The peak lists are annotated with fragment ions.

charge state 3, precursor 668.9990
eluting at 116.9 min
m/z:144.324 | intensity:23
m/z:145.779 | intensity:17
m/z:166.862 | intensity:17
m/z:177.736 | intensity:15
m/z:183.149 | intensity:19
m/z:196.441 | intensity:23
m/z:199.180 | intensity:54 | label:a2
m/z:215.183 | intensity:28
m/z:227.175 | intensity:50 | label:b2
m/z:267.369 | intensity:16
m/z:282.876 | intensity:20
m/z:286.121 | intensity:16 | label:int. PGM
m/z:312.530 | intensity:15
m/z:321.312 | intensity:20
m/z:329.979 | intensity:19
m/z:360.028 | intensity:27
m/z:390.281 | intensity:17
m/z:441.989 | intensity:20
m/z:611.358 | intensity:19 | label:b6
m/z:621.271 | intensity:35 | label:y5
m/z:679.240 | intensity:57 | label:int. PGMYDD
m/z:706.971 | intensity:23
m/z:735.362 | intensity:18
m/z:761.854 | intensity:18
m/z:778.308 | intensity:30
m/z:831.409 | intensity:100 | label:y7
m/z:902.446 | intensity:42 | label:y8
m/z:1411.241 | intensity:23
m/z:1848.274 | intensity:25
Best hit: ILVPGMYDDVAPLTDEEK
Estimated probability: 90%
PTMs: none | Calculated mass: 2003.9762 Da | Error: -0.5 ppm | Intensity explained: 46% | Cleavages seen: 5 of 17 | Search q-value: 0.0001 | Organism: Sparus aurata | Precursor neutral mass: 2003.975 Da | Order not fixed by the main ion series: V3-M6, Y7-V10, P12-L13, T14-K18

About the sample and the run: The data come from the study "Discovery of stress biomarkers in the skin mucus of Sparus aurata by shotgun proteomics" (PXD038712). Derived from Sparus aurata. Conditions of this sample: material: skin mucus; treatment: hypoxia. The digesting enzyme was trypsin. Instrument used: Q Exactive.